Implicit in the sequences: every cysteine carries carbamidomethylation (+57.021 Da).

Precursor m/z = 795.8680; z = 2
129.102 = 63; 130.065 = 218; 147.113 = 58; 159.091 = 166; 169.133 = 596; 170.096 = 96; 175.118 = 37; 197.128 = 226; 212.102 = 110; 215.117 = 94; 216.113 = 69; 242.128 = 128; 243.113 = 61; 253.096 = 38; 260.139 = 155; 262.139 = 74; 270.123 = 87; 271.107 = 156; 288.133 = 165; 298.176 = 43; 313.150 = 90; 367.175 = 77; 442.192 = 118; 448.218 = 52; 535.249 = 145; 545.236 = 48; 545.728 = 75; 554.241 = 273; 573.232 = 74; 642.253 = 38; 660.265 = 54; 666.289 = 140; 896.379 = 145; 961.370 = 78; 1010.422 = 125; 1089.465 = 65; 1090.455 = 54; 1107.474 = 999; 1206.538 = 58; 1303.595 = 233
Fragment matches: 129.102 -> y1-H2O; 147.113 -> y1; 159.091 -> Imm-W; 169.133 -> internal PV-CO; 197.128 -> internal PV; 212.102 -> internal PN; 260.139 -> a2; 262.139 -> y2; 270.123 -> b2-H2O; 288.133 -> b2; 298.176 -> internal TPV; 313.150 -> internal PNT; 367.175 -> b3-H2O; 442.192 -> internal PNTE; 448.218 -> y3; 535.249 -> y4; 545.236 -> y9-H2O^2+; 545.728 -> y9-NH3^2+; 554.241 -> y9^2+; 573.232 -> internal PNTEM; 660.265 -> internal PNTEMS; 666.289 -> y5; 896.379 -> y7; 1010.422 -> y8; 1089.465 -> y9-H2O; 1090.455 -> y9-NH3; 1107.474 -> y9; 1206.538 -> y10; 1303.595 -> y11
Likeliest peptide: WTPVPNTEMSWDK
How sure: 0.99
Alternatives: none in contention
Modified residues: none; Formula: C72H103N17O22S; Monoisotopic mass: 1589.7184 Da; Mass error: +1.9 ppm; Share of listed intensity explained: 82%; Cleavages seen: 10 of 12; From protein: Serine beta-lactamase-like protein LACTB, mitochondrial (LACTB, P83111); Residues: 444-456; Observed mass: 1589.721 Da; Residues the ladder does not order: W1-T2, T7-E8

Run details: The sample derives from Homo sapiens. The sample: clinical group: histologically normal; time: adult; material: CD8+ T cells; extract: basic reversed-phase peptide fractionation; method: basic reversed-phase fractionation, LTQ Orbitrap Elite; fraction: 17. Ions fragmented via HCD.